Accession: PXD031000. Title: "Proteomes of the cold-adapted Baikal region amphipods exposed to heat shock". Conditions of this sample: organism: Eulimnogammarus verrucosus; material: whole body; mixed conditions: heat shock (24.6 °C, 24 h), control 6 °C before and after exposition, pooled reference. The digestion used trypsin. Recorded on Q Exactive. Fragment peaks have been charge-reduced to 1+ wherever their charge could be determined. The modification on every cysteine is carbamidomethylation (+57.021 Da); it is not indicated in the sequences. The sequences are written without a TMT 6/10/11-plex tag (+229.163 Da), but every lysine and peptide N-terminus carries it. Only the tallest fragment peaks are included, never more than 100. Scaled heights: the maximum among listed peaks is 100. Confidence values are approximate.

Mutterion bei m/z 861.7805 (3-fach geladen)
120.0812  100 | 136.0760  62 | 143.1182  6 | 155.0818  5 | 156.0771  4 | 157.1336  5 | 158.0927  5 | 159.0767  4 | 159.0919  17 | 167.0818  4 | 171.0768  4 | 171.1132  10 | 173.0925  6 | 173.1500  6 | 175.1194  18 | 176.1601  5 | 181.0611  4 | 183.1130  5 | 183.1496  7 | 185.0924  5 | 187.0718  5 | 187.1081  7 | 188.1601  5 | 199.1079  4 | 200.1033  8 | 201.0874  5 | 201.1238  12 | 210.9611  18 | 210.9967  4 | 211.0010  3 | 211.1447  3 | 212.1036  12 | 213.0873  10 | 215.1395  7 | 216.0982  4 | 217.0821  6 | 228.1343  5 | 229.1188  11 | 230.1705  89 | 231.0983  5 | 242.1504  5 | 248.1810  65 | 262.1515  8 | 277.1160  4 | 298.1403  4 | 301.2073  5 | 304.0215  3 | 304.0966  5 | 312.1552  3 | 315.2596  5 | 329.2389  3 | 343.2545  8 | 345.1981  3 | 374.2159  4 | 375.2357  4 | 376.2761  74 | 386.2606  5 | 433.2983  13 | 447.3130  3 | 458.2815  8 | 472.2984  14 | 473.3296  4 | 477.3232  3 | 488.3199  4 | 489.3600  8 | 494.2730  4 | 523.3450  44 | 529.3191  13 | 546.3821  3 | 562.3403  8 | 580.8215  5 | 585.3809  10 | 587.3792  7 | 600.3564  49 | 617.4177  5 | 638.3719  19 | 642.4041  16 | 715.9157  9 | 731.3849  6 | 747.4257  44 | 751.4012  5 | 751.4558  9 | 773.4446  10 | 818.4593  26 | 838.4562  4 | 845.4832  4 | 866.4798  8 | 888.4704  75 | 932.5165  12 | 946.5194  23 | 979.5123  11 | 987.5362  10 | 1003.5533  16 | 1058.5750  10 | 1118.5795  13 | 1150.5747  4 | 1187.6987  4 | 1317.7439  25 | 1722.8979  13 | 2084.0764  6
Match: EVAAFAQFGSDLDASTQQLLSR
Chance of being right: 98%
PTMs: only the fixed ones
Formula: C110[13C]4H180N29[15N]O38
Precursor error: +0.7 ppm
Fragment annotation: Imm-F 120.0812; whole tag 230.1705; b4 600.3564; b5 747.4257; b6 818.4593; b7 946.5194; y1 175.1194; y9 1003.5533; y10 1118.5795; b3 529.3191; y8 932.5165; b2 458.2815; y2 262.1515; y1-NH3 158.0927; VAA internal 242.1504; y7 845.4832; y3 375.2357; y4 488.3199